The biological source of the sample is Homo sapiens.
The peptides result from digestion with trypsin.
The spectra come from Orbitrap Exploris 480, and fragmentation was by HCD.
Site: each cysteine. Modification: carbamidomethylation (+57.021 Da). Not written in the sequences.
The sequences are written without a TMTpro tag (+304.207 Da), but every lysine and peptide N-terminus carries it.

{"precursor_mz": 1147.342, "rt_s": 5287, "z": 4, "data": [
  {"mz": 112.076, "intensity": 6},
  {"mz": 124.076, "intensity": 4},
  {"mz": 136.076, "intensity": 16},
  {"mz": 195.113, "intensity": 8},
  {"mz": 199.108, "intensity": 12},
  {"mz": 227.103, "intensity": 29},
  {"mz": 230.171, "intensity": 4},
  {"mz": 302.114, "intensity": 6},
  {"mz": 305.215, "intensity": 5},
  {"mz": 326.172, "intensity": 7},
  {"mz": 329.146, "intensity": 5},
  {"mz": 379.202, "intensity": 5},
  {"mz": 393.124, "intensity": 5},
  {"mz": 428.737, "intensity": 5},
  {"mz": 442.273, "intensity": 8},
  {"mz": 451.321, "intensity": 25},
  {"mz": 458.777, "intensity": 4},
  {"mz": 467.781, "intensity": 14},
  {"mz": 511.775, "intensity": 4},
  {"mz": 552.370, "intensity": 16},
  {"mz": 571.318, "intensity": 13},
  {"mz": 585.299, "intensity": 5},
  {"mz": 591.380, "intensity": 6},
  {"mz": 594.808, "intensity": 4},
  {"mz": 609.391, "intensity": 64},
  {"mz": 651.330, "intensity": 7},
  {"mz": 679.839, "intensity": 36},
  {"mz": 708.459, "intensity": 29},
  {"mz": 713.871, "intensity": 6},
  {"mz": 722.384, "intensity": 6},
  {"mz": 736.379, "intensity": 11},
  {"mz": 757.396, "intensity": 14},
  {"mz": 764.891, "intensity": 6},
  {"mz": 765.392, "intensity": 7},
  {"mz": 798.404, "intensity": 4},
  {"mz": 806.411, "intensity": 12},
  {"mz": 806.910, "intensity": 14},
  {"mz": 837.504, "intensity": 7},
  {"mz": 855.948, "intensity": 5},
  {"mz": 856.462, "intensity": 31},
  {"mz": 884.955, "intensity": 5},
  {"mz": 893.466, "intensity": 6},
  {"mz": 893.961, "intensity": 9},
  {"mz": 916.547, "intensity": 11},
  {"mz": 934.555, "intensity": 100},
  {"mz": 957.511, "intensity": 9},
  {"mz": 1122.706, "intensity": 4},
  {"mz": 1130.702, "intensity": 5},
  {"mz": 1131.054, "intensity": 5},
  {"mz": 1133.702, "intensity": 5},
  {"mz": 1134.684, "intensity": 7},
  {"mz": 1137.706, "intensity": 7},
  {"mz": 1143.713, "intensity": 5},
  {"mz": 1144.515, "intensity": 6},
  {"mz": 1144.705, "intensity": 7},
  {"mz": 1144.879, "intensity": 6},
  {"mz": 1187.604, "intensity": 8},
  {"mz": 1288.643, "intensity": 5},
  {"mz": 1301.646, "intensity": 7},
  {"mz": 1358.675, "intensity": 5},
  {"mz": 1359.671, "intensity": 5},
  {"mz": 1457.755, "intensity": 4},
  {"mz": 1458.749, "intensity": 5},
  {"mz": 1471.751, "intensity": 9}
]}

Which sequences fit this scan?
1. HEWVTTENGIGTVGISNFAQEALGDVVYCSLPEVGTK	0.99

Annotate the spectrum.
136.076 imm(Y), 199.108 int(PE-CO), 227.103 int(PE), 305.215 cleaved tag, 326.172 int(PEV), 329.146 int(AQE), 379.202 b3(2+), 428.737 b4(2+), 442.273 b1, 451.321 y1, 458.777 y6-H2O(2+), 467.781 y6(2+), 552.370 y2, 571.318 b2, 585.299 b7-H2O(2+), 591.380 y3-H2O, 609.391 y3, 651.330 b8(2+), 679.839 b9(2+), 708.459 y4, 736.379 b10(2+), 757.396 b3, 764.891 b11(2+), 765.392 b11(2+) isotope, 806.411 b12-H2O(2+), 806.910 b12-H2O(2+) isotope, 837.504 y5, 855.948 b13-H2O(2+), 856.462 b4, 884.955 b14-NH3(2+), 893.466 b14(2+), 893.961 b14(2+) isotope, 916.547 y6-H2O, 934.555 y6, 957.511 b5, 1187.604 b7, 1301.646 b8, 1358.675 b9, 1359.671 b9 isotope, 1457.755 y10, 1458.749 y10 isotope, 1471.751 b10

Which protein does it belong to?
Glycine cleavage system H protein, mitochondrial (GCSH, P23434), residues 57 to 93.

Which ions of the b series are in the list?
b1, b2, b3, b4, b5, b7, b8, b9, b10, b11 and b14.

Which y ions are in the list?
y1, y2, y3, y4, y5, y6 and y10.

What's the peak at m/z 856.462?
The peak at m/z 856.462 belongs to b4, i.e. the first 4 residues (HEWV), charge 1+.